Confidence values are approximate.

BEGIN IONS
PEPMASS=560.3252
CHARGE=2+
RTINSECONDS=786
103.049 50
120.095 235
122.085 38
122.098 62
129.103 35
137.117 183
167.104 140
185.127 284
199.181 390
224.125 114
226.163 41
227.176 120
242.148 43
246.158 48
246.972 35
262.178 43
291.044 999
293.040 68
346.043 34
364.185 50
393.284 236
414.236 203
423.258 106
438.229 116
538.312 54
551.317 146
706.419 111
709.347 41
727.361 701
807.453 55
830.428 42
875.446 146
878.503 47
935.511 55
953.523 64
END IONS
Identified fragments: y1+ (185.127) | y2+ (242.148) | y4+ (414.236) | y7+ (727.361) | y7++ (364.185) | b2+ (227.176) | b3+ (393.284) | b6+ (706.419) | b7+ (807.453) | b8+ (878.503) | b9+ (935.511) | y7-H2O+ (709.347) | y8-H2O+ (875.446) | y8-H2O++ (438.229) | a2+ (199.181) | prec-H2O++ (551.317)
Putative peptide: IIR[+10.0083]PSETAGR[+10.0083]
Estimated confidence: firm, 98%
Modified residues: a heavy SILAC label on R3 and a heavy SILAC label on R10
Formula: C34[13C]12H82N8[15N]8O15
Calculated monoisotopic mass: 1118.6311 Da
Precursor error: +4.2 ppm
Intensity explained: 53%
Backbone bonds with an ion: 6 of 9
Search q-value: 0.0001
Source protein: DNA-directed RNA polymerases I, II, and III subunit RPABC1 (POLR2E, P19388)
Protein positions: 193-202
Protein's organism: Homo sapiens
Measured neutral mass: 1118.636 Da
Stretches of unproven order: P4-E6

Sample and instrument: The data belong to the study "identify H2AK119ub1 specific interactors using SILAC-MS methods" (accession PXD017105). The sample comes from Homo sapiens. The sample: strain: HEK293T; material: nuclear extract pull-down; extract: mononucleosome pull-down, in-gel digest; bait: H2AK119ub1 mononucleosome and unmodified H2A mononucleosome mixed. Enzyme: trypsin. Acquired on Q Exactive with HCD.